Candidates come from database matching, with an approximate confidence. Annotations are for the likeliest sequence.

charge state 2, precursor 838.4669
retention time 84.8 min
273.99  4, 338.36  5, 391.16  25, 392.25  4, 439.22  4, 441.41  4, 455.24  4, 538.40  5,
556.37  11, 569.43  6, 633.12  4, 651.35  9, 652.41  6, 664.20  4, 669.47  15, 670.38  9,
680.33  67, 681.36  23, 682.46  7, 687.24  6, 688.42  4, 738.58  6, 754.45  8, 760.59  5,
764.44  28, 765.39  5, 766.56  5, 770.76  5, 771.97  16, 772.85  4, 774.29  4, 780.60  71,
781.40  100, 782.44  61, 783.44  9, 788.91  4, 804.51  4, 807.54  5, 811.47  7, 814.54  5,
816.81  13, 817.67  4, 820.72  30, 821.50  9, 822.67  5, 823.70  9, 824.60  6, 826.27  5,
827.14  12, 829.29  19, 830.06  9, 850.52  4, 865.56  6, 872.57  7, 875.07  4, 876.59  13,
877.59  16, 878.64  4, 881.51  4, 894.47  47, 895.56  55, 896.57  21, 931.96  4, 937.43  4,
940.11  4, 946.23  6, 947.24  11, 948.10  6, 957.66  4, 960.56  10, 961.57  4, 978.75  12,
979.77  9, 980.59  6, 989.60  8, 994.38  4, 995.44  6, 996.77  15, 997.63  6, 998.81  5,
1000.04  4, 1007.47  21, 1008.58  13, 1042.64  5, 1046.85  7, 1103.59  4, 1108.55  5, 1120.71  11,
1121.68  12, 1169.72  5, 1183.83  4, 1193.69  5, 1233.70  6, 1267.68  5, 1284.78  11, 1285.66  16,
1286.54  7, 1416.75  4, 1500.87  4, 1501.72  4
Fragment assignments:
680.33	y5
781.40	y6
894.47	y7
1007.47	y8
1120.71	y9
1233.70	y10
556.37	b5
669.47	b6
895.56	b8
996.77	b9
989.60	y8-H2O
1103.59	y9-NH3
538.40	b5-H2O
651.35	b6-H2O
764.44	b7-H2O
877.59	b8-H2O
829.29	p-H2O++
670.38	b6 iso1
681.36	y5 iso1
765.39	b7-H2O iso1
878.64	b8-H2O iso1
896.57	b8 iso1
997.63	b9 iso1
1008.58	y8 iso1
Call: TPMLLLLLTPNMYR, 0.99
Modifications: none
Monoisotopic mass: 1674.9201 Da
Mass error: -0.5 ppm
Bond coverage: 6 of 13
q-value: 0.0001
From protein: Uncharacterized protein (Tb03.30P12.1100, Q57ZA3)
Residues: 123-136
Measured neutral mass: 1674.919 Da
Residues whose order the peaks leave open: T1-L4, P10-R14

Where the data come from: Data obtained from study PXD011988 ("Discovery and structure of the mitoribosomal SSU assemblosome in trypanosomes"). The sample comes from Trypanosoma brucei brucei TREU927. The peptides result from digestion with trypsin. Acquired on LTQ Orbitrap Elite. Expect fragment mass errors of up to 0.5 m/z.